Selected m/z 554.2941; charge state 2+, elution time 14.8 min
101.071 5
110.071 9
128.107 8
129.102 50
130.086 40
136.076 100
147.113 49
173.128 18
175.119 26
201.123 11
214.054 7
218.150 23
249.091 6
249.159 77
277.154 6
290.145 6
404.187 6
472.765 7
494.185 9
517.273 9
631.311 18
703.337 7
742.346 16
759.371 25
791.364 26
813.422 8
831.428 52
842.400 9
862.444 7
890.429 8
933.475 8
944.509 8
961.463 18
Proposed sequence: YIENRDVAK
Reliability: 0.98
Modifications: none
Matched intensity: 72%
Bonds covered: 5 of 8
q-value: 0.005
Measured neutral mass: 1106.574 Da
Labelled peaks: y1-H2O at 129.10 | y1-NH3 at 130.09 | imm Y at 136.08 | y1 at 147.11 | y2-NH3 at 201.12 | y2 at 218.15 | a2 at 249.16 | b2 at 277.15 | y8(2+) at 472.77 | b6 at 791.36 | y7-H2O at 813.42 | y7 at 831.43 | b7 at 890.43 | a8 at 933.48 | y8 at 944.51 | b8 at 961.46

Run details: The origin of the sample is Homo sapiens. Sample details: strain: 5-8F nasopharyngeal carcinoma cell line; material: cell lysate; health: nasopharyngeal carcinoma; extract: anti-EphA2 co-immunoprecipitate, SDS-PAGE in-gel tryptic digest. Digestion enzyme: trypsin. The peptide ions were fragmented by HCD; the mass spectrometer was Q Exactive.